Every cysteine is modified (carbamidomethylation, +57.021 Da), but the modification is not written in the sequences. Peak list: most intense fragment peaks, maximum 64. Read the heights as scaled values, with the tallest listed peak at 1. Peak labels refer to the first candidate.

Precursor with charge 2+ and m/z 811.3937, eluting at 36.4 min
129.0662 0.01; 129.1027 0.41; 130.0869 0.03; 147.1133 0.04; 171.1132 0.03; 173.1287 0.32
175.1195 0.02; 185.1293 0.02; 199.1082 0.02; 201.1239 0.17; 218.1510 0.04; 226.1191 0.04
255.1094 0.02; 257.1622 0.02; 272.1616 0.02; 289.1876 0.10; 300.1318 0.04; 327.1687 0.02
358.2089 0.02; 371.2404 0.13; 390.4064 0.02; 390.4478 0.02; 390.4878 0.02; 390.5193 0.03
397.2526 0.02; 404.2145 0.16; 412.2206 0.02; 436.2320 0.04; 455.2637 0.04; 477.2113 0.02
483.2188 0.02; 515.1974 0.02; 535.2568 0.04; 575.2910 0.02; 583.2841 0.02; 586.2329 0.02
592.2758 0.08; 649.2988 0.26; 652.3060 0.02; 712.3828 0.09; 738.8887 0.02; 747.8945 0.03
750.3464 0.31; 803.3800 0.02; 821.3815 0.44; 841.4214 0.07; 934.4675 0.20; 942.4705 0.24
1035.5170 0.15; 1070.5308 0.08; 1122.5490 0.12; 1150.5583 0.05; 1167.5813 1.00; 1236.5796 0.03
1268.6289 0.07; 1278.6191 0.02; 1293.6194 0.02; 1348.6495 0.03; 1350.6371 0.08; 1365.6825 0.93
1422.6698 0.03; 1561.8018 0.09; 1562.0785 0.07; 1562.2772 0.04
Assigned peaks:
mz,ion
821.3815,y9
129.1027,y1-H2O
173.1287,a2
750.3464,y8
649.2988,y7
934.4675,y10
201.1239,b2
404.2145,y4
1035.5170,y11
1122.5490,y12
289.1876,y3
592.2758,y6
1350.6371,y15
218.1510,y2
300.1318,int. AGGN
147.1133,y1
535.2568,y5
130.0869,y1-NH3
1293.6194,y14
483.2188,b6-NH3
272.1616,b3
803.3800,y9-H2O
185.1293,int. IA
129.0662,int. AG
Putative peptide: SIAGGNSTLATGGMN[+0.9840]AAK - 99%
Chemical formula: C65H112N20O26S
Calculated mass: 1620.7777 Da
Mass error: -3.0 ppm
Intensity explained: 47%
Backbone bonds with an ion: 15 of 17
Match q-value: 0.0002
Neutral mass: 1620.773 Da

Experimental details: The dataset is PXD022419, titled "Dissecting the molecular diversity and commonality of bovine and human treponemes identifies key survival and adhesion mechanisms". Sample details: organism: Treponema phagedenis; material: cell pellet. The protein sample was treated with trypsin for digestion. Data were collected on Q Exactive.